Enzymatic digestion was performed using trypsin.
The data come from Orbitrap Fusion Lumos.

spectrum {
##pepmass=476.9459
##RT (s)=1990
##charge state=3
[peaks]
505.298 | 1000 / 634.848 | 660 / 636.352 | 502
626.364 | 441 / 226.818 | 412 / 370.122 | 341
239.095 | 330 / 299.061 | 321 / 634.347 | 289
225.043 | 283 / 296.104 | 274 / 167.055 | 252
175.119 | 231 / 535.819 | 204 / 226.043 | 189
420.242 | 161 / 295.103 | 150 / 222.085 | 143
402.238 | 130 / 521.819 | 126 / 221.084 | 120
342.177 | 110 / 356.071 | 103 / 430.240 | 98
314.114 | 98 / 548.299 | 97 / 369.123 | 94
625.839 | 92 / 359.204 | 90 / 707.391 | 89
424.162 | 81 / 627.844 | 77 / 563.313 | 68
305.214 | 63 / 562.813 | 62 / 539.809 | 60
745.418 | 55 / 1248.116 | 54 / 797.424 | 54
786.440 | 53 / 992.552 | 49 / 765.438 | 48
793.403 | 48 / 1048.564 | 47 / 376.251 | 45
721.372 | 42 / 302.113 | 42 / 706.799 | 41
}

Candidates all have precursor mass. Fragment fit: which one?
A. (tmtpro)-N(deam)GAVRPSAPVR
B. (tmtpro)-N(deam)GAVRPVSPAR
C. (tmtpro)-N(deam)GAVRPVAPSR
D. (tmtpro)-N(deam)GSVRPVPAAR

Candidate C: (tmtpro)-N(deam)GAVRPVAPSR.

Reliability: confident, 99%
Matched peaks: 175.119 (y(1)); 305.214 (tag ion); 342.177 (y(3)-NH3); 359.204 (y(3)); 402.238 (b(5)(2+)); 420.242 (b(1)); 430.240 (y(4)); 505.298 (y(10)(2+)); 535.819 (b(8)(2+)); 548.299 (b(3)); 626.364 (y(6)); 765.438 (y(7)-NH3); 786.440 (b(5)-NH3)